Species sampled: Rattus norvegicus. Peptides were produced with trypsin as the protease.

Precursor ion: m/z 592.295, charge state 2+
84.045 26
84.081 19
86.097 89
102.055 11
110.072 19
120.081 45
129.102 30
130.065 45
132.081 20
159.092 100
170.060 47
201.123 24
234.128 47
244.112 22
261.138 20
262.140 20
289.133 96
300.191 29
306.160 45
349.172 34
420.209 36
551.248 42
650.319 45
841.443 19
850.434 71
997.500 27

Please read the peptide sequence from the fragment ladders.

The precursor m/z of 592.295 at charge 2+ translates to a neutral mass of 1182.575 Da.

Here is the y series, read from the C-terminus and starting from water plus a proton (19.018):
y2 262.140: +243.122 = a gap that could be D + K, or R + S
y3 349.172: +87.032 = S
y4 420.209: +71.037 = A
y5 551.248: +131.039 = M
y6 650.319: +99.071 = V
y8 850.434: +200.115 = a gap that could be L/I + S, or T + V
y9 997.500: +147.066 = F
Taking the last y ion from MH+ leaves 186.08 = W

Result: WF<gap 200.115>VMAS<gap 243.122>, incomplete where a mass is shown.

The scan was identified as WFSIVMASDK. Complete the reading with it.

200.115 = SI (calculated 200.116)
243.122 = DK (calculated 243.122)
The whole peptide comes to 1182.574 Da, against 1182.575 measured.

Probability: 0.99
Peak annotations: 84.08 [imm(K-NH3)], 86.10 [imm(L/I)], 120.08 [imm(F)], 129.10 [y(1)-H2O], 159.09 [imm(W)], 201.12 [SI internal], 262.14 [y(2)], 300.19 [SIV internal], 306.16 [a(2)], 349.17 [y(3)], 420.21 [y(4)], 551.25 [y(5)], 650.32 [y(6)], 850.43 [y(8)], 997.50 [y(9)]